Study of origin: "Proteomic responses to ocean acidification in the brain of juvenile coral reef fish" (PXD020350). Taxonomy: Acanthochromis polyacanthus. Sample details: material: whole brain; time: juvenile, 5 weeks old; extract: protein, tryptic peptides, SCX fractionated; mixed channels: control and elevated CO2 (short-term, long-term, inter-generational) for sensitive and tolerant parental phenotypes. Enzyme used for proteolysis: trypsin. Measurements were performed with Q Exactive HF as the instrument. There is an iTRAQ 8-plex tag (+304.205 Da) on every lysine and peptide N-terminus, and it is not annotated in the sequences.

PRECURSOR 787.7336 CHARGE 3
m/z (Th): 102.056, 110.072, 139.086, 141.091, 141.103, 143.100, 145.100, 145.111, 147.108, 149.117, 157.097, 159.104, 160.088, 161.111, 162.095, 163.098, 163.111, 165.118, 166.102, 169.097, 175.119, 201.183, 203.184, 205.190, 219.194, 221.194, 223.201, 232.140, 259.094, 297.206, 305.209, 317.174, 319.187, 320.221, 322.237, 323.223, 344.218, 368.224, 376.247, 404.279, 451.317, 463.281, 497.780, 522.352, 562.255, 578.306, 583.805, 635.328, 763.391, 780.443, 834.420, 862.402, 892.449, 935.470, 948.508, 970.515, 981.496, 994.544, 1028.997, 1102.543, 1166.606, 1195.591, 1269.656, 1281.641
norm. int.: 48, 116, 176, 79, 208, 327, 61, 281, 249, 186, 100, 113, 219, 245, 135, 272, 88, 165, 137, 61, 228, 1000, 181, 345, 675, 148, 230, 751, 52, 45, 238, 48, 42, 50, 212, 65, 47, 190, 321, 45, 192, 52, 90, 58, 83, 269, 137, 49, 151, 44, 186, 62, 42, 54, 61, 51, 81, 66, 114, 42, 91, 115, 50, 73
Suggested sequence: ASDGQAFVDGDKSQDGR
How sure: 0.99
Modified residues: only the fixed ones | Molecular formula: C84[13C]14H157N29[15N]2O36 | Calculated mass: 2360.1818 Da | Precursor error: -1.2 ppm | Backbone bonds with an ion: 13 of 16 | Residues the ladder does not order: G10-D11, S13-D15
What each peak is: 175.119 -> y1, 232.140 -> y2, 376.247 -> b1, 463.281 -> b2, 497.780 -> y6^2+, 562.255 -> y5, 578.306 -> b3, 583.805 -> y8^2+, 635.328 -> b4, 763.391 -> b5, 834.420 -> b6, 892.449 -> y14^2+, 935.470 -> b13-NH3^2+, 981.496 -> b7, 994.544 -> y6, 1166.606 -> y8, 1195.591 -> b9, 1281.641 -> y9